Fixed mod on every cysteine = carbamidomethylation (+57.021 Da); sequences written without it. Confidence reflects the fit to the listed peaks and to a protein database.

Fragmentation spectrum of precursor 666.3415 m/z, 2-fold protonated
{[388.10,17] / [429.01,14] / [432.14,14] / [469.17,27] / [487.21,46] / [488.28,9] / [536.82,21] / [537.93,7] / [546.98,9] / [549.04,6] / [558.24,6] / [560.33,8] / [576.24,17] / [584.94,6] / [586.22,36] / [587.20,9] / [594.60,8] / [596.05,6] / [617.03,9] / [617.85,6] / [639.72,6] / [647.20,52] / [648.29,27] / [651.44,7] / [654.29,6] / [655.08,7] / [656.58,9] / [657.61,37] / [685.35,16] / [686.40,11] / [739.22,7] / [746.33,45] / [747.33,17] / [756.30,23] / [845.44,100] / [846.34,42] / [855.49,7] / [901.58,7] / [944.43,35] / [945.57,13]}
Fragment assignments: 388.10 = b4, 432.14 = y3, 469.17 = b5-H2O, 487.21 = b5, 488.28 = b5 iso1, 536.82 = y9²⁺, 558.24 = a6, 560.33 = y4, 586.22 = b6, 587.20 = b6 iso1, 647.20 = y5, 648.29 = y5 iso1, 657.61 = precursor-H2O²⁺, 685.35 = b7, 746.33 = y6, 747.33 = y6 iso1, 845.44 = y7, 846.34 = y7 iso1, 944.43 = y8, 945.57 = y8 iso1
Matches:
  SGDKVVVSQCPR (confidence 99%)
Chemical formula: C54H94N18O19S
Monoisotopic mass: 1330.6663 Da
Mass error: +1.6 ppm
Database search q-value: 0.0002
Species: Chlamydomonas reinhardtii
Measured neutral mass: 1330.668 Da
Order taken from the database: S1-D3, C10-R12

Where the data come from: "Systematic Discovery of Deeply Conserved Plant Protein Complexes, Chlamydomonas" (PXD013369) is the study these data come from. The analysed material came from Chlamydomonas reinhardtii. Cleaved with trypsin. The fragment scans are low resolution (about ±0.5 m/z).